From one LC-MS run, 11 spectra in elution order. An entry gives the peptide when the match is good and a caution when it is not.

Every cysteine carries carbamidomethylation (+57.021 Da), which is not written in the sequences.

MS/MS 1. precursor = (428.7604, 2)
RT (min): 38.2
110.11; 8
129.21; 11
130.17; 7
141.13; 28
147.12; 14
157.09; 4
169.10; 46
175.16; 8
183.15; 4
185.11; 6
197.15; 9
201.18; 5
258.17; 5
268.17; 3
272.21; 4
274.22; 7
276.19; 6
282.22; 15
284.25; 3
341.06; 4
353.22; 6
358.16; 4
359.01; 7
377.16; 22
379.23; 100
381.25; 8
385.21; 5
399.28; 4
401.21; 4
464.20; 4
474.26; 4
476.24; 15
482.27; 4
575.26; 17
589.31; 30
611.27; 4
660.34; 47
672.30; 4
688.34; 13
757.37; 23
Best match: VPALVTEK
Confidence: 99%
Bonds covered: 7 of 7
Fragment ions:
379.23 y7(2+)
660.34 y6
169.10 a2
589.31 y5
757.37 y7
377.16 y3
476.24 y4
147.12 y1
197.15 b2
381.25 b4
276.19 y2
353.22 a4
258.17 y2-H2O
268.17 b3

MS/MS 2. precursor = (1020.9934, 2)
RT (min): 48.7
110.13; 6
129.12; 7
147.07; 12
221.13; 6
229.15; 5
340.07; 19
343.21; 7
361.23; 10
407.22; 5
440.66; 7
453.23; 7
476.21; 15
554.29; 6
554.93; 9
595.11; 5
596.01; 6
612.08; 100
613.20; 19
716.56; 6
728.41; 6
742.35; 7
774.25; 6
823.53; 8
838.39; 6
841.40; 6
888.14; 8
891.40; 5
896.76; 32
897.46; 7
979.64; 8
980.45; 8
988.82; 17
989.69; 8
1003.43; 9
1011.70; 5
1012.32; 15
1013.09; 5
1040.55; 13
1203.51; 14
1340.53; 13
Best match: M(ox)TPNQLHYNALEHDTLK
Confidence: 99%
Bonds covered: 9 of 16
Fragment ions:
896.76 y15(2+)
476.21 y4
1203.51 y10
1040.55 y9
1340.53 y11
147.07 y1
361.23 y3
129.12 y1-H2O
742.35 y6
343.21 y3-H2O
221.13 a2
110.13 immonium H
891.40 b15(2+)

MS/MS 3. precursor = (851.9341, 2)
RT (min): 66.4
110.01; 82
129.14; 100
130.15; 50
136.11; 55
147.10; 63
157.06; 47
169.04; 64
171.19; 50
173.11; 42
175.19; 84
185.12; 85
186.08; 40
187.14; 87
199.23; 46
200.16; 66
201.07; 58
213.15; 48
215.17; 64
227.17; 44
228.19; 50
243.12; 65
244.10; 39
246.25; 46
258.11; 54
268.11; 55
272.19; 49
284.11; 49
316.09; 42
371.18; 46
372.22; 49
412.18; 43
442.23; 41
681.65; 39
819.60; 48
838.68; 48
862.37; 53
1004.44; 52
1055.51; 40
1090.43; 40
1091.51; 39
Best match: DAGLTGINVSVDSLDAR
Confidence: 35%
Lower-ranked matches: EAGLTGVNVSVDSLDAR, 30%
Fragment ions under the best match:
187.14 b2
175.19 y1
169.04 b2-H2O
862.37 y8
228.19 y2-H2O
157.06 y1-H2O
246.25 y2

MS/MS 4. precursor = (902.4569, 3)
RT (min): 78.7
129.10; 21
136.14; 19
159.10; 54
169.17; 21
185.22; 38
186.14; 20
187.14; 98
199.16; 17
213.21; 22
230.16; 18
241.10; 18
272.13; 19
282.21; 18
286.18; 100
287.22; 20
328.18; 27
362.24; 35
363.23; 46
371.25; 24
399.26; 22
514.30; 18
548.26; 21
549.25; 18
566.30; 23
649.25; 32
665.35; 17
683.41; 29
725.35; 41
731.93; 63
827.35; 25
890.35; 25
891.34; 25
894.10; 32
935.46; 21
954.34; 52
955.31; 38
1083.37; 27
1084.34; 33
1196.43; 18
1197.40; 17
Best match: SVVIDETTPAIGAGVVIEGTM(ox)TGEGGTK
Confidence: 90%
Bonds covered: 10 of 27
Fragment ions:
286.18 b3
187.14 b2
159.10 a2
954.34 y10
955.31 y10 iso1
362.24 y4
649.25 y7
1083.37 y11
827.35 b8-H2O
371.25 a4
399.26 b4
548.26 y6
129.10 y1-H2O
169.17 b2-H2O
1196.43 y12
514.30 b5
230.16 y2-H2O
1197.40 y12 iso1

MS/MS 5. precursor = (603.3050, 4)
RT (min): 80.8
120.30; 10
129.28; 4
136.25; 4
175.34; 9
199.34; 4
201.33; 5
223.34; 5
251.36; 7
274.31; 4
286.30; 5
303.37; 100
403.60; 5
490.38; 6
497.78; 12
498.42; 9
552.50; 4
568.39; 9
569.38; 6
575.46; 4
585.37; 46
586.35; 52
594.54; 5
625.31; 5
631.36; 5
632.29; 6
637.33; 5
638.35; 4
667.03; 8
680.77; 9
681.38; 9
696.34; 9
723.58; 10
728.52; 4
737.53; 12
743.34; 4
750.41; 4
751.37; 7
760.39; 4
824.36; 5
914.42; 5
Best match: HITTDYKDETGVLLQALM(ox)AM(ox)K
Confidence: 90%
Bonds covered: 7 of 20
Fragment ions:
737.53 b13(2+)
680.77 b12(2+)
568.39 b5
696.34 y6
824.36 y7
631.36 b11(2+)
625.31 y5
575.46 y10(2+)

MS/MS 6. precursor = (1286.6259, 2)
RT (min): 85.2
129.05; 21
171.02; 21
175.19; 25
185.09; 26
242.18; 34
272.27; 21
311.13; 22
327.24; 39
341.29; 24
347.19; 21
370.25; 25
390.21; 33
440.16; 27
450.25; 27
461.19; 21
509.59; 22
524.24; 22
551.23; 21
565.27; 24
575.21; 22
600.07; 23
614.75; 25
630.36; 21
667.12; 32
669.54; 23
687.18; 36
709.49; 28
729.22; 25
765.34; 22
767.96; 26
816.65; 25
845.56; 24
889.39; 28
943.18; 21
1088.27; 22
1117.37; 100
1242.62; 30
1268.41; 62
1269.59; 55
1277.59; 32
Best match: HGSWPLSEELYGVPSPCIISSTR
Confidence: 60%
Fragment ions:
1117.37 y10
1277.59 p-H2O(2+)
450.25 y4 or b4-H2O
440.16 a4
175.19 y1
565.27 b5
600.07 y11-H2O(2+)
765.34 b7

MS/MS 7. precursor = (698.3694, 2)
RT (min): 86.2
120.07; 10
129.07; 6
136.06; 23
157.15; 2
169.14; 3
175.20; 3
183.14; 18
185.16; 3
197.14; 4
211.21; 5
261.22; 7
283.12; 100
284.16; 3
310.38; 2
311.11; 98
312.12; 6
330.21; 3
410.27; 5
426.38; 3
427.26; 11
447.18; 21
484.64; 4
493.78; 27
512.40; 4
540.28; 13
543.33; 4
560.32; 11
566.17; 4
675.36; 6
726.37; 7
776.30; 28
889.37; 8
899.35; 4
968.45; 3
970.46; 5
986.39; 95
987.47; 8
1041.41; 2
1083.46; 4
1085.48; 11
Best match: YFVPITDLWGGK
Confidence: 99%
Bonds covered: 8 of 11
Fragment ions:
283.12 a2
311.11 b2
986.39 y9
776.30 y7
493.78 y9(2+)
447.18 y4
560.32 y5
1085.48 y10
120.07 immonium F
987.47 y9 iso1
889.37 y8
261.22 y3
129.07 y1-H2O
675.36 y6
410.27 b3
968.45 y9-H2O

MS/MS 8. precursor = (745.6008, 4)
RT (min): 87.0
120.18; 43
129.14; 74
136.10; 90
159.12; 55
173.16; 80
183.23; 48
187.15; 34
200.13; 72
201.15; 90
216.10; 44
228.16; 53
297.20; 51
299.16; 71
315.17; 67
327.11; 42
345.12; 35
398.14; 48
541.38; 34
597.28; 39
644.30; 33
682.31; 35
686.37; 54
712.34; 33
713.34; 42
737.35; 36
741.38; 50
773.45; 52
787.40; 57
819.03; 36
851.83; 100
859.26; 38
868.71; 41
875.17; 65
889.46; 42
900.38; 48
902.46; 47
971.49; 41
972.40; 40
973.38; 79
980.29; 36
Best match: VTNLSEQYQEMKDDLAAALM(ox)DGHQQK
Confidence: 75%
Lower-ranked matches: VTNLSEQYQEM(ox)KDDLAAALMDGHQQK, 15%
Fragment ions under the best match:
136.10 immonium Y
201.15 b2
173.16 a2
129.14 y1-H2O
315.17 b3
741.38 p-H2O(4+)
597.28 y5
859.26 y7
644.30 b6
712.34 y6

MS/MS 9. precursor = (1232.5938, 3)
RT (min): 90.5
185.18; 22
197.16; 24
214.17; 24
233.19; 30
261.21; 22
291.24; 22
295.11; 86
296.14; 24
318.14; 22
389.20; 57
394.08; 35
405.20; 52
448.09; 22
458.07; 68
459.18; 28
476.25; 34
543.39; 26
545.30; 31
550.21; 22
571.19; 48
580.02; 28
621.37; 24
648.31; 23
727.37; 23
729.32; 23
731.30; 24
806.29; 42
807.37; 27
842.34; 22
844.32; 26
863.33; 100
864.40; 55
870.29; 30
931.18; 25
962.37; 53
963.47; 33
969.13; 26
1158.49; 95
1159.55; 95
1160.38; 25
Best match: M(ox)M(ox)YIDALVDKETGTLVSPYGASYPVVGGTGWNSGK
Confidence: 90%
Bonds covered: 11 of 34
Fragment ions:
863.33 y9
1158.49 y12
295.11 b2
458.07 b3
864.40 y9 iso1
962.37 y10
405.20 y4
571.19 b4
806.29 y8
963.47 y10 iso1
870.29 b7
459.18 b3 iso1
580.02 y12(2+)
807.37 y8 iso1
731.30 y7-H2O
648.31 y6
729.32 a6
842.34 a7
291.24 y3

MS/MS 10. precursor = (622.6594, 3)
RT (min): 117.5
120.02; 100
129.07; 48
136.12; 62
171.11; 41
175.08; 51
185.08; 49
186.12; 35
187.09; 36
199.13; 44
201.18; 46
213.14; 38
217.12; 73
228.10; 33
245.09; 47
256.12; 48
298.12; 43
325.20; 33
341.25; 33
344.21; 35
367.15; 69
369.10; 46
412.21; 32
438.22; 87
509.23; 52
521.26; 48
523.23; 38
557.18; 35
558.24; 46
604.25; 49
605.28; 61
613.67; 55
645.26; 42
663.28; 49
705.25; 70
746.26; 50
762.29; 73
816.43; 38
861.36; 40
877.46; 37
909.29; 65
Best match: MIVLVTGATAGFGECIAR
Confidence: 90%
Bonds covered: 6 of 17
Fragment ions:
120.02 immonium F
217.12 a2
762.29 y15(2+)
705.25 y6
909.29 y8
605.28 y12(2+)
175.08 y1
245.09 b2
344.21 b3
228.10 y2-H2O

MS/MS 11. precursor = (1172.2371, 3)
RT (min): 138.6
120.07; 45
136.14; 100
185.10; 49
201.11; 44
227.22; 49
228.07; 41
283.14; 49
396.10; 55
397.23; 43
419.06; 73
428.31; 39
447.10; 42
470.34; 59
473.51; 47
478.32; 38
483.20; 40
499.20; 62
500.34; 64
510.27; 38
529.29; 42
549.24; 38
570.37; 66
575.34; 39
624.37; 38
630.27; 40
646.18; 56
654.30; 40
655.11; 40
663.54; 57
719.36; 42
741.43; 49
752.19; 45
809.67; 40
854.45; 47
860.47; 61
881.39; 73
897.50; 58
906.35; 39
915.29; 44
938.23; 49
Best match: AITVNLELQQSSQSQVDSSTIFSGIEGAEM(ox)SNK
Confidence: 60%
Fragment ions:
881.39 y8
499.20 b5
741.43 b7
185.10 b2
854.45 b8
752.19 y7
120.07 immonium F
624.37 y5

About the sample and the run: Sample origin: Salmonella phage SPN3US. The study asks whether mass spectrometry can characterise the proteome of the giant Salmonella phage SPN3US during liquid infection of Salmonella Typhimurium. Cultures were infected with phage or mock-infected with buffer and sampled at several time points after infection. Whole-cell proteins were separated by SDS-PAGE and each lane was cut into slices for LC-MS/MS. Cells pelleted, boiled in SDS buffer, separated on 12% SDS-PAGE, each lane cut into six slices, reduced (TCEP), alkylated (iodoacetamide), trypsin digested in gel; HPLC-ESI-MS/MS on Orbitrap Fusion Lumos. Recorded for this sample: material: cells; medium: M9CA medium with glucose. Cleavage enzyme: trypsin. The mass spectrometer was Orbitrap Fusion Lumos. Fragment masses are of low resolution, good to about 0.5 m/z.